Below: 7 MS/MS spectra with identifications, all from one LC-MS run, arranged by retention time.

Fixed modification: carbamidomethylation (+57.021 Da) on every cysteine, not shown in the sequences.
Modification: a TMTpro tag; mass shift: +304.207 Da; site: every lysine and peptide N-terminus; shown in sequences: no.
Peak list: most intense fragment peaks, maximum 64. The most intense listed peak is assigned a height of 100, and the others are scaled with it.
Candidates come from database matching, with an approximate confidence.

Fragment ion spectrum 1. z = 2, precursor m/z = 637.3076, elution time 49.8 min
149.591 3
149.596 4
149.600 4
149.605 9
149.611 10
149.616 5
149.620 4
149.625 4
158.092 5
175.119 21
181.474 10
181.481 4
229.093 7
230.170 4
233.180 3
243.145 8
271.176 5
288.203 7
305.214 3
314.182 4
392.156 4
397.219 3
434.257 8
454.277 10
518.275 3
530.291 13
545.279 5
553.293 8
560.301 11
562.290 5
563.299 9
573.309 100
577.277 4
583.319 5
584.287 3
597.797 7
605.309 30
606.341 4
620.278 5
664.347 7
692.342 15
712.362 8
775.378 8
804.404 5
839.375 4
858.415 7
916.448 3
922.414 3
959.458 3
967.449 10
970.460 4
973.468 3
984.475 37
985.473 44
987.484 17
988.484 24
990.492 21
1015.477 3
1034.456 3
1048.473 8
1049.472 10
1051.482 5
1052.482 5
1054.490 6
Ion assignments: 158.092 -> y1-NH3; 175.119 -> y1; 271.176 -> y2-NH3; 288.203 -> y2; 305.214 -> whole tag; 434.257 -> b1; 518.275 -> y4-CH4SO; 563.299 -> b2; 605.309 -> p-CH4SO 2+; 664.347 -> a3; 692.342 -> b3; 775.378 -> b4-CH4SO; 839.375 -> b4; 922.414 -> b5-CH4SO
Top candidate: EEEM[+15.9949]M[+15.9949]IR, probability 0.90
Molecular formula: C45[13C]7H89N11[15N]2O19S2
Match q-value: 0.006

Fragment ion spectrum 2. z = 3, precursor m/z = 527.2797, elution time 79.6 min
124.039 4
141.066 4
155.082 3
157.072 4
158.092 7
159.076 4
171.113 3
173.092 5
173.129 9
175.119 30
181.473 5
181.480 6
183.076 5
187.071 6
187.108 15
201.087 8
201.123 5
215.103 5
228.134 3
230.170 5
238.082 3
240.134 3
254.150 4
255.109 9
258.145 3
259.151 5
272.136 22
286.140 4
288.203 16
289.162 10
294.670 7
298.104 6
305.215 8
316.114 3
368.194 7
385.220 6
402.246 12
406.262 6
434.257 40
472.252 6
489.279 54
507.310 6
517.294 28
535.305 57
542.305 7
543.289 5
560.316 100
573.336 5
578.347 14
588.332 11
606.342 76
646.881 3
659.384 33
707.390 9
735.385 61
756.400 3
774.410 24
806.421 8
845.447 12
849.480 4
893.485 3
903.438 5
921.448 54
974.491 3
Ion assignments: 141.066 -> int AS-H2O; 155.082 -> int TA-H2O; 158.092 -> y1-NH3; 159.076 -> int AS; 171.113 -> int VA; 173.092 -> int TA; 173.129 -> int SL-CO; 175.119 -> y1; 183.076 -> int AE-H2O; 187.071 -> int AD; 187.108 -> int DV-CO; 201.087 -> int AE; 201.123 -> int SL; 215.103 -> int DV; 228.134 -> int LN; 240.134 -> int VAS-H2O; 258.145 -> int VAS; 272.136 -> y2-NH3; 286.140 -> int ADV; 289.162 -> y2; 298.104 -> int EAD-H2O; 305.215 -> whole tag; 316.114 -> int EAD; 385.220 -> y3-NH3; 402.246 -> y3; 406.262 -> a1; 434.257 -> b1; 472.252 -> y4-NH3; 489.279 -> y4; 507.310 -> a2; 517.294 -> b2-H2O; 535.305 -> b2; 542.305 -> y5-H2O; 543.289 -> y5-NH3; 560.316 -> y5; 578.347 -> a3; 588.332 -> b3-H2O; 606.342 -> b3; 659.384 -> y6; 707.390 -> a4; 735.385 -> b4; 756.400 -> y7-H2O; 774.410 -> y7; 806.421 -> b5; 845.447 -> y8; 903.438 -> b6-H2O; 921.448 -> b6; 974.491 -> y9
Top candidate: ETAEADVASLNR, probability 0.99
Molecular formula: C59[13C]7H111N17[15N]2O25
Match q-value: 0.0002

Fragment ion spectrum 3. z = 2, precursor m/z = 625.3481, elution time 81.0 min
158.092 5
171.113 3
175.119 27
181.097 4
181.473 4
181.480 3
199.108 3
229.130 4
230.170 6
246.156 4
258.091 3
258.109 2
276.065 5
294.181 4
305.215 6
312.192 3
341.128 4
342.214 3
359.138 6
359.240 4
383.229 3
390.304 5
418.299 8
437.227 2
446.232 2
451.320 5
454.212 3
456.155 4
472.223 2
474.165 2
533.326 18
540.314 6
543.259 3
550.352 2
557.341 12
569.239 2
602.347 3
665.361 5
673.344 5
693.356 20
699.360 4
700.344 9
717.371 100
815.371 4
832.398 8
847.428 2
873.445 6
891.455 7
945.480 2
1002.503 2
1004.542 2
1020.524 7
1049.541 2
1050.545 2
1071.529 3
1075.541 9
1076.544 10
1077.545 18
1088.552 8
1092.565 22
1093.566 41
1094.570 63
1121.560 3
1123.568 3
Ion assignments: 158.092 -> y1-NH3; 171.113 -> int PT-CO; 175.119 -> y1; 181.097 -> int PT-H2O; 199.108 -> int PT; 229.130 -> y2-NH3; 246.156 -> y2; 258.091 -> int CP; 276.065 -> int DC; 294.181 -> int PTL-H2O; 305.215 -> whole tag; 312.192 -> int PTL; 341.128 -> int CPT-H2O; 342.214 -> y3-NH3; 359.138 -> int CPT; 359.240 -> y3; 383.229 -> int PTLA; 390.304 -> a1; 418.299 -> b1; 472.223 -> int CPTL; 474.165 -> int DCPT; 533.326 -> b2; 540.314 -> y5-NH3; 557.341 -> y5; 665.361 -> a3; 693.356 -> b3; 699.360 -> y6-H2O; 700.344 -> y6-NH3; 717.371 -> y6; 815.371 -> y7-NH3; 832.398 -> y7; 873.445 -> b5-H2O; 891.455 -> b5; 1004.542 -> b6
Top candidate: IDCPTLAR, probability 0.99
Molecular formula: C47[13C]7H93N13[15N]2O16S
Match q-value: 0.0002

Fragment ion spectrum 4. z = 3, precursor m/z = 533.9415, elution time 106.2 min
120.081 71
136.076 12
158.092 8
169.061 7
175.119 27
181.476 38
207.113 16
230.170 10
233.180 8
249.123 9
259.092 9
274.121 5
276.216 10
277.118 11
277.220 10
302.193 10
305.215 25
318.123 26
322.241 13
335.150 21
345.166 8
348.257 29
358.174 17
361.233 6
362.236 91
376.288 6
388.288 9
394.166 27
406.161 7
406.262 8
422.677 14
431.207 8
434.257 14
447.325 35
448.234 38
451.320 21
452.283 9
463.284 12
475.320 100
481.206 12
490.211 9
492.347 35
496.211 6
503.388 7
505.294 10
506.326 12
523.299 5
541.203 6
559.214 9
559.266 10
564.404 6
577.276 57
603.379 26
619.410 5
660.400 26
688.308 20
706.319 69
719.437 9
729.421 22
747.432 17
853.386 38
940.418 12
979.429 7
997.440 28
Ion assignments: 120.081 -> Imm-F; 158.092 -> y1-NH3; 175.119 -> y1; 249.123 -> int FE-CO; 259.092 -> int EE; 274.121 -> int LC; 277.118 -> int FE; 305.215 -> whole tag; 318.123 -> y2-NH3; 335.150 -> y2; 362.236 -> b1; 406.161 -> int FEE; 431.207 -> y3-NH3; 447.325 -> a2; 448.234 -> y3; 475.320 -> b2; 559.266 -> y4-H2O; 577.276 -> y4; 603.379 -> b3; 660.400 -> b4; 688.308 -> y5-H2O; 706.319 -> y5; 719.437 -> a5; 729.421 -> b5-H2O; 747.432 -> b5; 853.386 -> y6; 940.418 -> y7; 979.429 -> y8-H2O; 997.440 -> y8
Top candidate: GLQGSFEELCR, probability 0.99
Molecular formula: C62[13C]7H111N17[15N]2O22S
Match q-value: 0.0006
Protein: Long-chain-fatty-acid--CoA ligase 1 (Acsl1, P41216)
Location: 617-627
Species: Mus musculus

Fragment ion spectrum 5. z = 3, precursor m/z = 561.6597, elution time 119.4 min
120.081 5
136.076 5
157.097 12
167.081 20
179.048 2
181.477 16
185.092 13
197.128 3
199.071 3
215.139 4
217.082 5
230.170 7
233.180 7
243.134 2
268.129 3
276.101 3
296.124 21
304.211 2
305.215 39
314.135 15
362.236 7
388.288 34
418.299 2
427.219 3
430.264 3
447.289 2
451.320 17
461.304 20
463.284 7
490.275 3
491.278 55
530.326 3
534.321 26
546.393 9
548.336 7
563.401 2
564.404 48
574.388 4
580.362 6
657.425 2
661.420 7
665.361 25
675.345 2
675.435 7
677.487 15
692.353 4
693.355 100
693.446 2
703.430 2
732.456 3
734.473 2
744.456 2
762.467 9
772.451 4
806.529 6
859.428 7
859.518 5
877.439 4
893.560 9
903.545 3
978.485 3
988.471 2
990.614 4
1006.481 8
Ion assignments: 157.097 -> int PS-CO; 167.081 -> int PS-H2O; 185.092 -> int PS; 199.071 -> int SE-H2O; 215.139 -> int EL-CO; 217.082 -> int SE; 243.134 -> int EL; 296.124 -> int PSE-H2O; 305.215 -> whole tag; 314.135 -> int PSE; 362.236 -> b1; 427.219 -> int PSEL; 447.289 -> y5 2+; 463.284 -> a2; 491.278 -> b2; 534.321 -> a3; 546.393 -> y2-H2O; 564.404 -> y2; 657.425 -> int ELK-H2O; 665.361 -> a4; 675.345 -> b4-H2O; 675.435 -> int ELK; 677.487 -> y3; 693.355 -> b4; 762.467 -> int SELK; 806.529 -> y4; 859.428 -> b6-H2O; 859.518 -> int PSELK; 877.439 -> b6; 893.560 -> y5; 978.485 -> a7; 988.471 -> b7-H2O; 990.614 -> y6; 1006.481 -> b7
Top candidate: GEAMPSELKL, probability 0.99
Molecular formula: C62[13C]14H129N13[15N]4O22S
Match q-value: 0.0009
Protein: Glyoxylate reductase/hydroxypyruvate reductase (Grhpr, Q91Z53)
Location: 319-328
Species: Mus musculus

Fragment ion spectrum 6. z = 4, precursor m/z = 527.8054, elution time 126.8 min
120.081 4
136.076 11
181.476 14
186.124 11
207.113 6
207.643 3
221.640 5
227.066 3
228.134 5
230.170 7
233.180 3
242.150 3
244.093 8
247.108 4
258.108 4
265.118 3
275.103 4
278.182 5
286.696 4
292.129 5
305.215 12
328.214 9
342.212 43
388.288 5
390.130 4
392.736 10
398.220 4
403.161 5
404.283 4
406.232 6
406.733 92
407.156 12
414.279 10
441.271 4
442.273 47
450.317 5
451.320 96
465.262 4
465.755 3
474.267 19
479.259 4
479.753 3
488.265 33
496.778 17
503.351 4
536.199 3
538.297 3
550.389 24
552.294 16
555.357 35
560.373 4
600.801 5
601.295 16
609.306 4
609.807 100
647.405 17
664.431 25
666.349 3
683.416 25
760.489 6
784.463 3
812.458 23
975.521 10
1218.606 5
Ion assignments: 136.076 -> Imm-Y; 221.640 -> b1 2+; 228.134 -> int LN; 242.150 -> int LQ; 244.093 -> int QD; 258.108 -> int QE; 278.182 -> b2 2+; 292.129 -> int YQ; 305.215 -> whole tag; 342.212 -> b3 2+; 398.220 -> b4-NH3 2+; 406.733 -> b4 2+; 407.156 -> int YQD; 414.279 -> a1; 442.273 -> b1; 451.320 -> y1; 479.259 -> b5-H2O 2+; 479.753 -> b5-NH3 2+; 488.265 -> b5 2+; 536.199 -> int EYQD; 550.389 -> y2; 552.294 -> b6 2+; 555.357 -> b2; 600.801 -> b7-H2O 2+; 601.295 -> b7-NH3 2+; 609.807 -> b7 2+; 647.405 -> y3-NH3; 664.431 -> y3; 666.349 -> b8 2+; 683.416 -> b3; 760.489 -> y4-NH3; 784.463 -> a4; 812.458 -> b4; 975.521 -> b5; 1218.606 -> b7
Top candidate: HLQEYQDLLNVK, probability 0.99
Molecular formula: C83[13C]14H156N20[15N]4O27
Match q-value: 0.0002

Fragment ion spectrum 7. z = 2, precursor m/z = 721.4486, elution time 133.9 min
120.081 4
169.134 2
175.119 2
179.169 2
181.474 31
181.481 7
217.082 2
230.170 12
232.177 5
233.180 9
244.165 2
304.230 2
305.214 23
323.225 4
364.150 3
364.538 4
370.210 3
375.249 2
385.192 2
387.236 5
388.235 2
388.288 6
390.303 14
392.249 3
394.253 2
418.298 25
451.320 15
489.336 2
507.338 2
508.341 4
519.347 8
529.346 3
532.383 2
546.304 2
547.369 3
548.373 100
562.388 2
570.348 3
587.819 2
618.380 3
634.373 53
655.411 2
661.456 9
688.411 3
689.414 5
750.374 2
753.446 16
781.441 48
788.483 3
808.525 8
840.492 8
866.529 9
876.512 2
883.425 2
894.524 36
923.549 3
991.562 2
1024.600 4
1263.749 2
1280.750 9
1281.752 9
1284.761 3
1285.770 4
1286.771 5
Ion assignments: 120.081 -> Imm-F; 217.082 -> int TD; 305.214 -> whole tag; 364.150 -> int TDF; 390.303 -> a1; 418.298 -> b1; 451.320 -> y1; 519.347 -> b2; 548.373 -> y2; 634.373 -> b3; 661.456 -> y3; 753.446 -> a4; 781.441 -> b4; 808.525 -> y4; 866.529 -> a5; 876.512 -> b5-H2O; 894.524 -> b5; 923.549 -> y5; 1024.600 -> y6
Top candidate: LTDFLPK, probability 0.99
Molecular formula: C56[13C]14H114N10[15N]4O17
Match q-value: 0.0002
Probably mixed in: ALEAVFGK [z=2] - 489.336 -> b2; 508.341 -> y2; 618.380 -> b3; 655.411 -> y3; 689.414 -> b4; 788.483 -> b5

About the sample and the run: Species listed for the study: Homo sapiens and Mus musculus. Experimental condition: run type: fraction series; material: hippocampus; tmt channels: wild type and Crbn knockout mice (4 each); fraction: 4. Protease: trypsin. Recorded with HCD fragmentation (instrument: Orbitrap Eclipse).